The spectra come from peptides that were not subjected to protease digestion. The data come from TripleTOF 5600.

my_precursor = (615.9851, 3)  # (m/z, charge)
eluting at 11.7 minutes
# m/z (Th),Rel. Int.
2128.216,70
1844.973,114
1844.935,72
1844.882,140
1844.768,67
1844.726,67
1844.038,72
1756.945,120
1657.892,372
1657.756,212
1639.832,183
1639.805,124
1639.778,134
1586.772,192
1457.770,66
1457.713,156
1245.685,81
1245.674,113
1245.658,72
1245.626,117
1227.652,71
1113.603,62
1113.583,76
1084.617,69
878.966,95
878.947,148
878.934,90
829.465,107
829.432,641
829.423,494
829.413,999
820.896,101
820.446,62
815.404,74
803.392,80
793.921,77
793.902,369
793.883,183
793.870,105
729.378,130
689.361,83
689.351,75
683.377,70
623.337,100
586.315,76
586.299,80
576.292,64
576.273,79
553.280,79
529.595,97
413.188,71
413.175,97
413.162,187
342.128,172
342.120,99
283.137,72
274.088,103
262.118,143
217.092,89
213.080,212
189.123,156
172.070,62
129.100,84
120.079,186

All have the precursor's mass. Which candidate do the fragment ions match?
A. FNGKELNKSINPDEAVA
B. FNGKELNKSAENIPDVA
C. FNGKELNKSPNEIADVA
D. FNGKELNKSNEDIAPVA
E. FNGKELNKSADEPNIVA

Chosen: A (FNGKELNKSINPDEAVA).

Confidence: 0.99
Assigned peaks: 829.413 [b15²⁺] | 793.902 [b14²⁺] | 1657.756 [b15] | 1586.772 [b14] | 413.162 [PDEA internal] | 120.079 [imm F] | 342.128 [PDE internal] | 1457.713 [b13] | 189.123 [y2] | 878.947 [b16²⁺] | 262.118 [b2] | 729.378 [b13²⁺] | 1639.805 [b15-H2O] | 1756.945 [b16] | 820.896 [b15-NH3²⁺] | 623.337 [b11²⁺] | 689.361 [b6] | 803.392 [b7] | 576.273 [b5] | 1245.658 [b11] | 1227.652 [b11-H2O] | 1113.603 [b10-H2O]